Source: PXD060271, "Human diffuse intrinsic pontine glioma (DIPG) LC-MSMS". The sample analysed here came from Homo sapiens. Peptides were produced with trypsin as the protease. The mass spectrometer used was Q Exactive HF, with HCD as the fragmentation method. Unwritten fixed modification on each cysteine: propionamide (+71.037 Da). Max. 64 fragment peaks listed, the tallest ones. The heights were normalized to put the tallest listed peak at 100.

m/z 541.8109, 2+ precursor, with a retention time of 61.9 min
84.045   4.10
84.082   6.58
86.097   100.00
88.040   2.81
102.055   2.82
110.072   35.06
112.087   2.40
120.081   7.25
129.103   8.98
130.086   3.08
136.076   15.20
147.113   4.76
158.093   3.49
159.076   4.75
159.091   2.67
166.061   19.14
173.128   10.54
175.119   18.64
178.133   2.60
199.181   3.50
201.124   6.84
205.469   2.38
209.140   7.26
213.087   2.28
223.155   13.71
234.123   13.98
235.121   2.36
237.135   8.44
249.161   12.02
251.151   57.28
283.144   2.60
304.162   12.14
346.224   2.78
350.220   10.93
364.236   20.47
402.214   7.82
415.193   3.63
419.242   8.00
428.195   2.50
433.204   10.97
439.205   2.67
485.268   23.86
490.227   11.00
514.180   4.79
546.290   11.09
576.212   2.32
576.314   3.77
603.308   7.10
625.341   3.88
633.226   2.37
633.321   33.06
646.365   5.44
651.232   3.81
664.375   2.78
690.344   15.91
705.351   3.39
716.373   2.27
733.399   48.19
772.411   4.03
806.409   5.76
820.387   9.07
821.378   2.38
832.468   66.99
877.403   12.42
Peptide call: LHVSNIPFR
Confidence: 0.99
PTMs: none
Chemical formula: C50H79N15O12
Precursor error: +3.7 ppm
Share of listed intensity explained: 57%
Backbone bonds with an ion: 6 of 8
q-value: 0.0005
Measured neutral mass: 1081.607 Da
Residues the ladder does not order: N5-I6, P7-F8
Marked peaks:
86.097	immonium L/I
110.072	immonium H
112.087	immonium R-NH3
120.081	immonium F
158.093	y1-NH3
175.119	y1
209.140	internal HV-CO
223.155	a2
237.135	internal HV
251.151	b2
350.220	b3
402.214	y3-NH3
419.242	y3
485.268	y8++
646.365	y5
664.375	b6
716.373	y6-NH3
733.399	y6
832.468	y7